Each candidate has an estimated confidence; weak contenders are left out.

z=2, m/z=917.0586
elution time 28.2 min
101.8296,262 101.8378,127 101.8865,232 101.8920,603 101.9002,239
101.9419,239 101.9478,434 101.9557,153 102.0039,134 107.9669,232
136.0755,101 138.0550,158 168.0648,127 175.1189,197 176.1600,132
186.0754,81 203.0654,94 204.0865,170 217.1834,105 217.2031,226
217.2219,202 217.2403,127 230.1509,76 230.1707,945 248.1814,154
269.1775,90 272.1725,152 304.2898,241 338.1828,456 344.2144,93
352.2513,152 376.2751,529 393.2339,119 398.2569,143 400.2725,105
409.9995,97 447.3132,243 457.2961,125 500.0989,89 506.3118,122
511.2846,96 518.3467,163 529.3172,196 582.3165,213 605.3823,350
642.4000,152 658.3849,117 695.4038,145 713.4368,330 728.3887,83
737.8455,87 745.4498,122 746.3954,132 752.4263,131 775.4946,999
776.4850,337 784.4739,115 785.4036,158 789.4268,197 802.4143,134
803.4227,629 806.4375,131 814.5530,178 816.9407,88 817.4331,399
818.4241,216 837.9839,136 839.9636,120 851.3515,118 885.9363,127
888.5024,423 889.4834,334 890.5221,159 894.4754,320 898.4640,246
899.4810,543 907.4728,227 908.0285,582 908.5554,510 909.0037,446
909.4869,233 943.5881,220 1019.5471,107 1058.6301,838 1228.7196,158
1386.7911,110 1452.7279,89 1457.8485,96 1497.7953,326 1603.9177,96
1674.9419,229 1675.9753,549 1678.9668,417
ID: [TMT6plex]-NLK[TMT6plex]EDGISAAK[TMT6plex]
Confidence in the match: secure, 99%
Modified residues: a TMT 6/10/11-plex tag on the N-terminus, a TMT 6/10/11-plex tag on K3 and a TMT 6/10/11-plex tag on K11; Elemental formula: C72[13C]12H144N17[15N]3O24; Error: +2.8 ppm; Bonds covered: 9 of 10; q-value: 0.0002; Protein: Guanine nucleotide-binding protein G(o) subunit alpha (Gnao1, P59215); Residues: 22-32; Protein's organism: Rattus norvegicus; Observed mass: 1832.103 Da; Stretches of unproven order: G6-I7
Annotated peaks:
- 230.1707: intact tag
- 344.2144: b(1)
- 376.2751: y(1)
- 447.3132: y(2)
- 457.2961: b(2)
- 518.3467: y(3)
- 605.3823: y(4)
- 658.3849: b(8)++
- 745.4498: y(10)++
- 775.4946: y(6)
- 814.5530: b(3)
- 890.5221: y(7)
- 908.5554: precursor-NH3++
- 943.5881: b(4)
- 1019.5471: y(8)
- 1058.6301: b(5)
- 1228.7196: b(7)
- 1386.7911: b(9)
- 1457.8485: b(10)

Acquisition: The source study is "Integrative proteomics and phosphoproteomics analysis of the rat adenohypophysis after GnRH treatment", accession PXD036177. The sample originates from Rattus norvegicus. The sample: material: adenohypophysis; multiplexed conditions: negative control and GnRH (gonadorelin) treated. enzyme=trypsin. Mass spectrometer Q Exactive HF, fragmentation HCD.